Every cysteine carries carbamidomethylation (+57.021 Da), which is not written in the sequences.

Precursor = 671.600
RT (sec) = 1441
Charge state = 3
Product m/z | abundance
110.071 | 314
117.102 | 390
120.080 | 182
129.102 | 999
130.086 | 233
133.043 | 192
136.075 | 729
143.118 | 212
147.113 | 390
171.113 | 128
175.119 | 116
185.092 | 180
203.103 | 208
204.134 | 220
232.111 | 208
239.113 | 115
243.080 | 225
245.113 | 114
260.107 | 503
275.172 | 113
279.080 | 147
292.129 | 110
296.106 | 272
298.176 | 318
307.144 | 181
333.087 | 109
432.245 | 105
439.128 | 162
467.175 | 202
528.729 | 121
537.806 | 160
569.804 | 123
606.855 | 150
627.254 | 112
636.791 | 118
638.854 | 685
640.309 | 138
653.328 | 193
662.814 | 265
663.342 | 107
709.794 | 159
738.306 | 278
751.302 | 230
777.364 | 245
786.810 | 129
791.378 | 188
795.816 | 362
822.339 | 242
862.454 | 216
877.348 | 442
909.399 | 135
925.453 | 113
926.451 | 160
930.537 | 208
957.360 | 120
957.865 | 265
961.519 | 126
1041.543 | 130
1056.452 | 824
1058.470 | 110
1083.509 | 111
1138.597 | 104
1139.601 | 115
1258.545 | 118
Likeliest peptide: VCYDGCTTPHAHFCCK 99%
PTMs: only the fixed ones
Chemical formula: C83H121N25O26S4
Calculated monoisotopic mass: 2011.7797 Da
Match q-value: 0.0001
Fragment ions: 129.102 [y1-H2O]; 1056.452 [y8]; 136.075 [immonium Y]; 260.107 [b2]; 877.348 [y14++]; 147.113 [y1]; 795.816 [y13++]; 110.071 [immonium H]; 738.306 [y12++]; 822.339 [y6]; 130.086 [y1-NH3]; 751.302 [y5]; 232.111 [a2]; 203.103 [int(TT)]; 467.175 [y3]; 133.043 [immonium C(cam)]; 120.080 [immonium F]; 307.144 [y2]; 185.092 [int(TT-H2O)]; 439.128 [int(CYD)]; 709.794 [y11++]; 786.810 [y13-H2O++]; 528.729 [y8++]; 1258.545 [y10]; 333.087 [int(DGC)]

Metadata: The sample was prepared from Prevotella intermedia ATCC 25611 = DSM 20706. Experimental condition: strain: ATCC 25611; medium: brain-heart infusion and tryptic soy broth with hemin, vitamin K and cysteine; time: 24 h growth. enzyme=trypsin. The data come from Orbitrap Fusion Lumos.